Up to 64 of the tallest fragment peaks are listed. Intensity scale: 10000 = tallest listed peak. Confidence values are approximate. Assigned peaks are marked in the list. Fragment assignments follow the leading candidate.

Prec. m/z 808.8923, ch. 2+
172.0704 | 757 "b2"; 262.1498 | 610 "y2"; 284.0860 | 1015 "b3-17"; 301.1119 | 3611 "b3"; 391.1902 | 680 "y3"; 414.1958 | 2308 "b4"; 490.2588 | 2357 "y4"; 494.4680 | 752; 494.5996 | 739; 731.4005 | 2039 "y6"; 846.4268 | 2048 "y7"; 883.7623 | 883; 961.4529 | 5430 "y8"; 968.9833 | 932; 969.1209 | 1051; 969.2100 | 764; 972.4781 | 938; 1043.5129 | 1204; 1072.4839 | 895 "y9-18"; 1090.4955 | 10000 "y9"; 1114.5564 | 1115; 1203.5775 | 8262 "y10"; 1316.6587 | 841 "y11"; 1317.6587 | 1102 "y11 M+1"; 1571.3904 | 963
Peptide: GNELLEDDQIVESR (confidence 99%)
Mods: none; Formula: C66H109N19O28; Intensity explained: 82%; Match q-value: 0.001; Observed mass: 1615.770 Da

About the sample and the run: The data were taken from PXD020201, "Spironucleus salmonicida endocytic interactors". The sample was obtained from Spironucleus salmonicida. The study looks at the endocytic system of Giardia lamblia and related metamonads, including clathrin heavy chain (CHC) and light chain across lineages. For Spironucleus salmonicida, HA-tagged CHC interactors were identified by native (non-cross-linked) co-immunoprecipitation, with co-IPs from non-transgenic wild-type parasites as controls. The sample: extract: native anti-HA co-immunoprecipitation eluate. Protein digestion was performed with trypsin. Acquisition was done on Orbitrap Fusion Lumos.